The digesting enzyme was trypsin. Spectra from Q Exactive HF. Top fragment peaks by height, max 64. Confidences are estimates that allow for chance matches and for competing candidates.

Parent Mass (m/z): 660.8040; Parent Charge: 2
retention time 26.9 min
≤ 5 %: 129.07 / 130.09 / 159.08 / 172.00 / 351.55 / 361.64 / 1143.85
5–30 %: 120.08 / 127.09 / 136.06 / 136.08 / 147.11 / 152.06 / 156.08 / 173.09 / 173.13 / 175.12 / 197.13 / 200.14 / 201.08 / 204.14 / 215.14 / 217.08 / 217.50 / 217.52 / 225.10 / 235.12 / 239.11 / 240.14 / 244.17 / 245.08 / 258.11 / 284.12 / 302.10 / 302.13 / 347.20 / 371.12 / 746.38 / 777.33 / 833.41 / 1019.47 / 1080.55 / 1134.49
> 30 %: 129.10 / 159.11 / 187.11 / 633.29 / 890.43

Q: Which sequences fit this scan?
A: SVDEGSLGNDATR
Conf.: very high
Other contenders: n/a

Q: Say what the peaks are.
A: 159.11 (a2+); 173.09 (int AT); 175.12 (y1+); 187.11 (b2+); 217.08 (int DE-CO); 245.08 (int DE); 284.12 (b3-H2O+); 302.10 (int DEG); 302.13 (b3+); 347.20 (y3+); 633.29 (y6+); 746.38 (y7+); 833.41 (y8+); 890.43 (y9+); 1019.47 (y10+); 1134.49 (y11+)